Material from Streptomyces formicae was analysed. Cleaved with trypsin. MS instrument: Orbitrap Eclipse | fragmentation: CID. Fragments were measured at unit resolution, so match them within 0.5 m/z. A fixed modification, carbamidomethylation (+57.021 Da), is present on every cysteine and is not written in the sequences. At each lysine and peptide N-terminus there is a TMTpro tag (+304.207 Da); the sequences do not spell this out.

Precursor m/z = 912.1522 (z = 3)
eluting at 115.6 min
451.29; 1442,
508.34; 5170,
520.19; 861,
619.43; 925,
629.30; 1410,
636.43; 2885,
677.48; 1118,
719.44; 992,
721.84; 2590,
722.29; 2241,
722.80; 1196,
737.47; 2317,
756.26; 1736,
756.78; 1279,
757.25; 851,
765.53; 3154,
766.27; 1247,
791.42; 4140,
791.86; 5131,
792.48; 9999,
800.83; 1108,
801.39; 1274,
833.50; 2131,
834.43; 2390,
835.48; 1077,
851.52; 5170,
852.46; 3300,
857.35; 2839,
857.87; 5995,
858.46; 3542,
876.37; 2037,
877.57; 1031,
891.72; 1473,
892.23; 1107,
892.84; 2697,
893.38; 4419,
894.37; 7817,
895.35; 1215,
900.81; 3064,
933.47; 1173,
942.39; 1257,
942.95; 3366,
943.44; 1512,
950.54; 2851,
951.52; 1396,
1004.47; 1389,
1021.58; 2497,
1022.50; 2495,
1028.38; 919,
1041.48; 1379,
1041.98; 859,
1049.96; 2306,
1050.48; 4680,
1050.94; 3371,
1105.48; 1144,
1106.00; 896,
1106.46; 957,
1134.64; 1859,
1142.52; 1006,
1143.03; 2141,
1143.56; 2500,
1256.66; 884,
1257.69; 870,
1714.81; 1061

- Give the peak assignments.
  451.29 y1 +K; 508.34 y2 +G; 636.43 y3 +Q; 737.47 y4 +T; 851.52 y5 +N; 950.54 y6 +V; 1021.58 y7 +A; 1134.64 y8 +I; 1028.38 b7; 1143.56 b8 +D; 1256.66 b9 +L; 721.84 b11^2+ +DA; 765.53 b12^2+ +S; 800.83 b13^2+ +A; 857.87 b14^2+ +I; 893.38 b15^2+ +A; 942.95 b16^2+ +V; 1050.48 b18^2+ +NT; 1143.03 b20^2+ +QG; 619.43 y3-NH3; 719.44 y4-H2O; 833.50 y5-H2O; 834.43 y5-NH3; 677.48 b10-H2O^2+; 791.86 b13-H2O^2+; 933.47 b16-H2O^2+ or y6-NH3; 835.48 y5-NH3 13C; 852.46 y5 13C; 951.52 y6 13C; 1257.69 b9 13C

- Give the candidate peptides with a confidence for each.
  TTTGTDFDLDASAIAVNTQGK
Reliability: confident, 99%

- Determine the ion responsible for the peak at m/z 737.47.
  m/z: 737.47 | Ion: y4 | Description: the last 4 residues (TQGK), charge 1+

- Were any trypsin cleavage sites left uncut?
  The peptide contains none.

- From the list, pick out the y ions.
  y1, y2, y3, y4, y5, y6, y7 and y8.

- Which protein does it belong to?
  Tellurium resistance protein TerD (KY5_3687, A0A291QB67), residues 33 to 53.